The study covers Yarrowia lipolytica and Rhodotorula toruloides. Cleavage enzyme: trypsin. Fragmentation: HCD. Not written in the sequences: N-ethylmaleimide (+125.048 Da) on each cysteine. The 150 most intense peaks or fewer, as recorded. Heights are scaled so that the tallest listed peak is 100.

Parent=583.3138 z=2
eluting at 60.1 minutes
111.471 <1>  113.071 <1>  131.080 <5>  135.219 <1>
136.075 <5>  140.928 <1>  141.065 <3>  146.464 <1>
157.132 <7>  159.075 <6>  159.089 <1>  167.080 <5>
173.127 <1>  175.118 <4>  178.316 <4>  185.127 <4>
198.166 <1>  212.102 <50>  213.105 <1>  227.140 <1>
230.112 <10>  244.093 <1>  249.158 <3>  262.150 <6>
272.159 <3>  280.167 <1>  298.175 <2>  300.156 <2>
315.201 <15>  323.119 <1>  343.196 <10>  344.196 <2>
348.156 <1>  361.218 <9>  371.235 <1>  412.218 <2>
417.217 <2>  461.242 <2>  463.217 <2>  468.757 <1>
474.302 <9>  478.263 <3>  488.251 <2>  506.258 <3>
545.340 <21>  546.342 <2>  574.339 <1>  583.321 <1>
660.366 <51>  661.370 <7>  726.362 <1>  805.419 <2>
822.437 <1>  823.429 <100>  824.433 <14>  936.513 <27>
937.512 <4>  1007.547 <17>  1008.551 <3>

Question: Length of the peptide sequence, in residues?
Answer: 11 residues long.

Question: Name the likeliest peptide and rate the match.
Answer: ASALYDALVSR [0.99]

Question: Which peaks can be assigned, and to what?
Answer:
- 175.118: y1
- 262.150: y2
- 361.218: y3
- 474.302: y4
- 545.340: y5
- 660.366: y6
- 823.429: y7
- 412.218: y7++
- 936.513: y8
- 468.757: y8++
- 1007.547: y9
- 159.075: b2
- 230.112: b3
- 343.196: b4
- 506.258: b5
- 141.065: b2-H2O
- 212.102: b3-H2O
- 488.251: b5-H2O
- 131.080: a2
- 315.201: a4
- 478.263: a5
- 157.132: internal AL-CO
- 185.127: internal AL
- 272.159: internal SAL
- 300.156: internal DAL
- 463.217: internal ALYD
- 136.075: immonium Y
- 213.105: b3-H2O 13C
- 344.196: b4 13C
- 546.342: y5 13C
- 661.370: y6 13C
- 824.433: y7 13C
- 937.512: y8 13C
- 1008.551: y9 13C